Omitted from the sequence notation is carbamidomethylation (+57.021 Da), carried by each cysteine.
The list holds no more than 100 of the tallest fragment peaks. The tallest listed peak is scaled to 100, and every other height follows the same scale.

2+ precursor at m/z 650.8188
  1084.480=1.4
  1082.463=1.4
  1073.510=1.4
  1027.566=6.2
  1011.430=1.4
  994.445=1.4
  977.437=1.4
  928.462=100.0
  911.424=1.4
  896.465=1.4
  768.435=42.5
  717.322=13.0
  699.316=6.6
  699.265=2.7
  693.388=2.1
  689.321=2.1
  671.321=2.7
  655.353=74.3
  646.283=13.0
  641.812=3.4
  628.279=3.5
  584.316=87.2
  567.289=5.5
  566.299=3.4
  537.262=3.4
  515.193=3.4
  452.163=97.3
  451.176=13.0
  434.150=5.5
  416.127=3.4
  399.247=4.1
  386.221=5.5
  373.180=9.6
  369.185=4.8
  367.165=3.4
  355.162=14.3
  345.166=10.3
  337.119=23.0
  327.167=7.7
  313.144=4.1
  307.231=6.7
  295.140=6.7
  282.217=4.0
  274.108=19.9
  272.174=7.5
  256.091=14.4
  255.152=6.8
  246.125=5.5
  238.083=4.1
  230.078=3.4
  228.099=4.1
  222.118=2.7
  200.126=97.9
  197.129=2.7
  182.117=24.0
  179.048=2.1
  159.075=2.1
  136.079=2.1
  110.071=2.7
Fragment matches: 272.174 = y_2; 386.221 = y_3; 584.316 = y_5; 655.353 = y_6; 768.435 = y_7; 928.462 = y_8; 274.108 = b_3; 646.283 = b_6; 717.322 = b_7; 369.185 = y_3-NH3; 566.299 = y_5-H2O; 567.289 = y_5-NH3; 911.424 = y_8-NH3; 256.091 = b_3-H2O; 355.162 = b_4-H2O; 515.193 = b_5-H2O; 628.279 = b_6-H2O; 699.316 = b_7-H2O; 641.812 = precursor-H2O^2; 159.075 = int(GT)
Proposed peptides:
- N[+0.9840]GTVCLAPTNPR, 99%
Modifications: deamidation on N1
Molecular formula: C53H89N17O19S
Monoisotopic mass: 1299.6241 Da
Precursor error: -0.8 ppm
Bond coverage: 7 of 11
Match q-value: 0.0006

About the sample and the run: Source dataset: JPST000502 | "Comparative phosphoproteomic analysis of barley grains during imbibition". Proteins were cut into peptides with trypsin. Spectra were acquired on TripleTOF 5600.